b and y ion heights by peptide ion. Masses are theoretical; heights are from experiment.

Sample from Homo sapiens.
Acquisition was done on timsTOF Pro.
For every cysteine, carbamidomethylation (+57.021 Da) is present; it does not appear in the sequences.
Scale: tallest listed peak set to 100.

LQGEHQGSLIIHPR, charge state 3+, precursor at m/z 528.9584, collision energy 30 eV
272.1717,"8" y2
409.2306,"24" y3
510.8011,"33" y9²⁺
522.3147,"36" y4
565.2729,"26" b5
579.3306,"32" y10²⁺
635.3987,"100" y5
672.3625,"35" y12²⁺
693.3315,"23" b6
748.4828,"28" y6
750.3529,"34" b7
835.5148,"36" y7
837.3849,"28" b8
892.5363,"27" y8
950.4690,"56" b9
1020.5949,"12" y9
1176.6372,"10" b11

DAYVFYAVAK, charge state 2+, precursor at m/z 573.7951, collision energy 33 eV
218.1499,"15" y2
317.2183,"23" y3
350.1347,"30" b3
388.2554,"23" y4
449.2031,"18" b4
551.3188,"34" y5
596.2715,"12" b5
698.3872,"100" y6
797.4556,"71" y7
960.5189,"16" y8

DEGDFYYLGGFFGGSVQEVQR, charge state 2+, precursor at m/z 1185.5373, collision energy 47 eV
303.1775,"71" y2
402.2459,"97" y3
531.2885,"100" y4
564.1936,"45" b5
727.2570,"76" b6
890.3203,"64" b7
902.4690,"49" y8
959.4905,"35" y9
1003.4044,"38" b8
1060.4258,"17" b9
1117.4473,"50" b10
1253.6273,"46" y11
1367.6703,"42" y13
1525.6271,"39" b14

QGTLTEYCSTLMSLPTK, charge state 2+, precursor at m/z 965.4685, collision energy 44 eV
345.2133,"100" y3
501.2668,"73" b5
676.3698,"78" y6
789.4539,"66" y7
793.3727,"55" b7
953.4033,"59" b8
977.5336,"98" y9
1137.5642,"7" y10
1300.6276,"62" y11
1429.6702,"35" y12
1643.8019,"45" y14

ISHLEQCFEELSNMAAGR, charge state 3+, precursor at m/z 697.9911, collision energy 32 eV
374.2146,"72" y4
505.2551,"34" y5
508.2369,"57" b8²⁺
580.3090,"57" b5
619.2980,"89" y6
637.2795,"73" b10²⁺
706.3301,"94" y7
819.4141,"34" y8
868.3982,"40" b7
948.4567,"38" y9
1015.4666,"28" b8
1077.4994,"42" y10
1144.5092,"41" b9
1273.5518,"100" b10

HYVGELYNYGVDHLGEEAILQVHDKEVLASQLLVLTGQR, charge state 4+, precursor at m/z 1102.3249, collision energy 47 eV
360.1990,"100" y3
461.2467,"73" y4
514.3166,"73" y9²⁺
574.3307,"30" y5
586.2620,"24" b5
673.3992,"54" y6
699.3461,"48" b6
774.3493,"59" b13²⁺
786.4832,"31" y7
1124.1447,"6" y20²⁺
1185.6949,"45" y11
1196.5371,"15" b10

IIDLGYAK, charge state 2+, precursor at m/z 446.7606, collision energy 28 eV
218.1499,"94" y2
438.2347,"84" y4
551.3188,"79" y5
666.3457,"73" y6
779.4298,"100" y7

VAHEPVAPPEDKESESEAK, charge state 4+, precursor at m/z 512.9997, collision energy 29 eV
218.1499,"100" y2
434.2245,"42" y4
437.2143,"49" b4
454.2220,"38" y8²⁺
534.2671,"39" b5
563.2672,"35" y5
576.2568,"65" y10²⁺
624.7831,"65" y11²⁺
633.3355,"67" b6
650.2991,"32" y6
673.3095,"54" y12²⁺
704.3726,"50" b7
779.3417,"26" y7
1022.4637,"49" y9
1248.5590,"48" y11

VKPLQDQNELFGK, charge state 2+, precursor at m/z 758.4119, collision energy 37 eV
204.1343,"62" y2
464.2867,"100" y4
566.3661,"72" b5
681.3930,"50" b6
707.3723,"52" y6
835.4308,"71" y7
950.4578,"69" y8
1052.5371,"18" b9
1078.5164,"34" y9
1191.6005,"34" y10
1288.6532,"65" y11

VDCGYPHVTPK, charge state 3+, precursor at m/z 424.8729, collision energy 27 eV
244.1656,"37" y2
432.1548,"32" b4
444.2816,"20" y4
581.3406,"26" y5
678.3933,"100" y6
841.4567,"40" y7
898.4781,"35" y8

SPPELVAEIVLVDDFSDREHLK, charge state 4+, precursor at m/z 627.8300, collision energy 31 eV
524.2715,"24" b5
623.3399,"24" b6
631.2940,"63" y10²⁺
680.8282,"100" y11²⁺
682.3995,"27" y5
694.3770,"31" b7
737.3702,"29" y12²⁺
786.9045,"22" y13²⁺
823.4196,"15" b8
843.4465,"36" y14²⁺
884.4584,"16" y7
936.5037,"16" b9
943.4863,"24" y16²⁺
1031.5269,"15" y8
1035.5721,"14" b10
1360.6492,"12" y11

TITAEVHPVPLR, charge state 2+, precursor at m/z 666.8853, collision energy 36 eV
385.2558,"47" y3
387.2238,"53" b4
516.2664,"29" b5
581.3770,"71" y5
615.3348,"40" b6
718.4359,"48" y6
752.3937,"60" b7
817.5043,"58" y7
849.4465,"36" b8
946.5469,"100" y8
948.5149,"28" b9
1017.5840,"38" y9
1118.6317,"34" y10

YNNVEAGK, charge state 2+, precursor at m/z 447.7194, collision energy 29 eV
204.1343,"37" y2
275.1714,"19" y3
278.1135,"36" b2
392.1565,"52" b3
404.2140,"46" y4
491.2249,"38" b4
503.2824,"47" y5
617.3253,"77" y6
731.3682,"100" y7